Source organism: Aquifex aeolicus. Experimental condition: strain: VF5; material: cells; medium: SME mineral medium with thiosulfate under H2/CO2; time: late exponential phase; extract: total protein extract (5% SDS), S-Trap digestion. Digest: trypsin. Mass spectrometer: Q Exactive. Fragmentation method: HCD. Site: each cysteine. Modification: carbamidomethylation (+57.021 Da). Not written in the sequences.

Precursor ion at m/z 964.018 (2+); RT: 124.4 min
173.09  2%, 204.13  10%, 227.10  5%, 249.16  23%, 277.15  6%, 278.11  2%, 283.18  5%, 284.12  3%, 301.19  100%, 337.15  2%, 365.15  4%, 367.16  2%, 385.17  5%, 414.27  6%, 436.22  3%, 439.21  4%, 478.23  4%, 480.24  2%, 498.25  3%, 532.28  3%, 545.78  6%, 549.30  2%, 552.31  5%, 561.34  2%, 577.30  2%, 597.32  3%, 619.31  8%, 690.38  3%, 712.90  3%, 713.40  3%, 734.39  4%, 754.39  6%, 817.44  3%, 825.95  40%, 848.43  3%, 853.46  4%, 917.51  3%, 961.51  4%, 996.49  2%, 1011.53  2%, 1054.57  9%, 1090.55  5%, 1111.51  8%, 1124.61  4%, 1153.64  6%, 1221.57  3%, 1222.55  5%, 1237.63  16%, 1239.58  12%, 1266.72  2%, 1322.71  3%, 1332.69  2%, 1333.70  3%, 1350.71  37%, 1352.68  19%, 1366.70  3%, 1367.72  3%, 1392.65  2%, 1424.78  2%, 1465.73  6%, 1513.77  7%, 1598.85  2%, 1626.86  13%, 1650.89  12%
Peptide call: YIPEGTIVHNIEFIPGK
Assignment confidence: 99%
PTMs: none
Elemental formula: C91H139N21O25
Calculated monoisotopic mass: 1926.0251 Da
Matched intensity: 58%
Source protein: Large ribosomal subunit protein uL2 (rplB, O66434)
Location: 159-175
Residues the ladder does not order: Y1-I2, P3-E4, G5-T6, N10-I11, G16-K17
Identified fragments: y2 at 204.13, int. PE at 227.10, a2 at 249.16, b2 at 277.15, y3-18 at 283.18, int. PEG at 284.12, y3 at 301.19, int. PEGT at 385.17, y4 at 414.27, int. PEGTI at 498.25, y5 at 561.34, int. PEGTIV at 597.32, y6 at 690.38, y13^2 at 712.90, y13^2 M+1 at 713.40, y15-17^2 at 817.44, y15^2 at 825.95, b15-18^2 at 853.46, y8 at 917.51, y9 at 1054.57, y10 at 1153.64, y11 at 1266.72, b12 at 1366.70, y13 at 1424.78, b13 at 1513.77, a14 at 1598.85, b14 at 1626.86, y15 at 1650.89
Apparently also in the isolation window: VSGGYLLQDEDTVLYEK, charge 2, m/z 964.98; its peaks: y3 at 439.21, y4 at 552.31, b6 at 577.30, y8 at 996.49, y9 at 1111.51, y10 at 1239.58, y12 at 1465.73